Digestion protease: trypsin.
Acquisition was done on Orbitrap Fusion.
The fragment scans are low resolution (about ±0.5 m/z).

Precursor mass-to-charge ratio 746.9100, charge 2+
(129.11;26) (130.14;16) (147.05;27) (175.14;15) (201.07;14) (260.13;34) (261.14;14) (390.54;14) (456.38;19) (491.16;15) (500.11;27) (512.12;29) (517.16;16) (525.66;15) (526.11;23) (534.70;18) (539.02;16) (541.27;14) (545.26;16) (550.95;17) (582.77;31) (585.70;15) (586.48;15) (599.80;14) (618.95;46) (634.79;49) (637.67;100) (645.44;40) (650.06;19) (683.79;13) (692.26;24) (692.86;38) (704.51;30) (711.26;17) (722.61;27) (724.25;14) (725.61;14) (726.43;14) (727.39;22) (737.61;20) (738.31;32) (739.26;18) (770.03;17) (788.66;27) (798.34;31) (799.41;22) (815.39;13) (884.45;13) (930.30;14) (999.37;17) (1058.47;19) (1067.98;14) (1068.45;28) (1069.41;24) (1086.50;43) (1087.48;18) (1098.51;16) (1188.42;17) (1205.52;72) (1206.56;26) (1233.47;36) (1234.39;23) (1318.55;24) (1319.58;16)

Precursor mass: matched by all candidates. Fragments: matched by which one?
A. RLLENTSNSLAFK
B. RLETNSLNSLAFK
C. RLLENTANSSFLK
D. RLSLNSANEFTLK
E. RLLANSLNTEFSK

Choice C (RLLENTANSSFLK). Matched b and y ions: 4 for A, 2 for B, 11 for C, 5 for D and 2 for E.

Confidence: high, 99%
Explained peaks: 129.11 (a1 or y1-H2O) | 147.05 (y1) | 260.13 (y2) | 491.16 (y9++ or b9-H2O++) | 512.12 (b4) | 727.39 (b6) | 738.31 (precursor-H2O++) | 798.34 (b7) | 884.45 (a8) | 999.37 (b9) | 1058.47 (a10) | 1068.45 (b10-H2O) | 1086.50 (b10) | 1087.48 (b10 M+1) | 1205.52 (a11 or y11-H2O) | 1233.47 (b11) | 1234.39 (b11 M+1)